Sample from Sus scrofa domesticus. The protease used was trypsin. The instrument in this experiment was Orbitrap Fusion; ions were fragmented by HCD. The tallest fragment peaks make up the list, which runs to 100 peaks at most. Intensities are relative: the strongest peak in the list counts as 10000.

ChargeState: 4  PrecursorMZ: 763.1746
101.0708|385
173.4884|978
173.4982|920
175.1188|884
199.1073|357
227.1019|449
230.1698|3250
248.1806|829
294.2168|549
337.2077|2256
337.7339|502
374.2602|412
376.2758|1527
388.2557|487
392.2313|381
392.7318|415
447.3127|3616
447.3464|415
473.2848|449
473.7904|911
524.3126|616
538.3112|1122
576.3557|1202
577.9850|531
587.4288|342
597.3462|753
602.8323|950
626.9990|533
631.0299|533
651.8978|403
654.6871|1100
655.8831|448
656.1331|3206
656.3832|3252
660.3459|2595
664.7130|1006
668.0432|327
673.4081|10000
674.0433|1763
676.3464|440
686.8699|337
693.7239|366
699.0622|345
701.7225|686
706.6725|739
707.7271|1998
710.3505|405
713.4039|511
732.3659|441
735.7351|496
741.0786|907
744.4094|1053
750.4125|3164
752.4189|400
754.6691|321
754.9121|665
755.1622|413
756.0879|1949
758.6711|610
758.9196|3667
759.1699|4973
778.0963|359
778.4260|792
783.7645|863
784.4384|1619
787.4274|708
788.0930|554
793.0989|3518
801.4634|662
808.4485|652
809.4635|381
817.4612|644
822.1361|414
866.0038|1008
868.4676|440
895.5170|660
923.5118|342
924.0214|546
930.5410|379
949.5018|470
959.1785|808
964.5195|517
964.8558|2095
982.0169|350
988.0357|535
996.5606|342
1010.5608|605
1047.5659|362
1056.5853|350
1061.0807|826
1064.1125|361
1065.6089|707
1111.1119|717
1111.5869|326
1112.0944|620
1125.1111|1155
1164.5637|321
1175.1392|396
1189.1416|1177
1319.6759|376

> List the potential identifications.
[+229.1629]-K[+229.1629]STGNEEDLK[+229.1629]TETQQPEAK[+229.1629]
Estimated confidence: very high, 99%
Also possible: none close

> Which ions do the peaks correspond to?
Imm-Q (101.07); internal PE-CO (199.11); internal PE (227.10); intact tag (230.17); b1++ (294.22); y4++ (337.21); b2++ (337.73); y1 (376.28); b3++ (388.26); y5-H2O++ (392.23); y2 (447.31); b5++ (473.79); b6++ (538.31); y3 (576.36); b1 (587.43); b10+++ (597.35); b7++ (602.83); b11+++ (631.03); y4-NH3 (656.38); b8++ (660.35); y4 (673.41); b12+++ (674.04); b13+++ (707.73); b14+++ (750.41); parent-H2O++++ (758.67); parent-NH3++++ (758.92); parent-NH3++++ isotope (759.17); y5-NH3 (784.44); b15+++ (793.10); y5 (801.46); y10++ (809.46); y11++ (866.00); b17+++ (868.47); b10++ (895.52); y12++ (923.51); y12++ isotope (924.02); y13++ (988.04); b12++ (1010.56); b13++ (1061.08); b14++ (1125.11); b15++ (1189.14); b8 (1319.68)

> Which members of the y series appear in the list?
y1, y2, y3, y4, y5, y10, y11, y12 and y13.